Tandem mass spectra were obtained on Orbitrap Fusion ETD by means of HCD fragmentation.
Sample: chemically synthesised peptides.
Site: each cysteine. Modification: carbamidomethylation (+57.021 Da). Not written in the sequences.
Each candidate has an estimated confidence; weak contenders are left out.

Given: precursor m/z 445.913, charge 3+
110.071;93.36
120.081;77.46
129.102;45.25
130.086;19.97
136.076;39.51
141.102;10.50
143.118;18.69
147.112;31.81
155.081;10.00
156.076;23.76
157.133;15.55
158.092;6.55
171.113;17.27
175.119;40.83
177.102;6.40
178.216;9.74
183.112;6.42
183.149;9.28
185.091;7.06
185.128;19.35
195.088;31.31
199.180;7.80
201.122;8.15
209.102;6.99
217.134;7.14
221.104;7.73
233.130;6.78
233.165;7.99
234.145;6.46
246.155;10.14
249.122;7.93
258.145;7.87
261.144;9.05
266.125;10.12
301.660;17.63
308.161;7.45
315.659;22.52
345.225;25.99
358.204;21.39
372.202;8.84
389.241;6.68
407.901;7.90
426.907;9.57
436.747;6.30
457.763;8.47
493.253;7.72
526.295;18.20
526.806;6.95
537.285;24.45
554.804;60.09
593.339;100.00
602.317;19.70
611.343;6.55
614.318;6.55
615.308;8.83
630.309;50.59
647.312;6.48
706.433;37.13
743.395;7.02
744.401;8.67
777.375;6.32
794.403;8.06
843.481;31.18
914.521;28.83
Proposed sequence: GGLGHAHLFTVAR
P(correct): 0.99
Mods: none; Molecular formula: C60H94N20O15; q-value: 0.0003; Neutral mass: 1334.717 Da; Specificity: one end was not made by the enzyme
Fragment annotation: 175.119: y1 | 246.155: y2 | 345.225: y3 | 593.339: y5 | 706.433: y6 | 843.481: y7 | 914.521: y8 | 457.763: y8++ | 526.295: y9++ | 554.804: y10++ | 611.343: y11++ | 407.901: y11+++ | 426.907: y12+++ | 493.253: b6 | 630.309: b7 | 315.659: b7++ | 743.395: b8 | 372.202: b8++ | 158.092: y1-NH3 | 602.317: a7 | 143.118: internal GL-CO | 171.113: internal GL | 183.112: internal TV-H2O | 195.088: internal GH | 201.122: internal TV | 209.102: internal HA | 249.122: internal FT | 266.125: internal GHA | 110.071: imm H | 120.081: imm F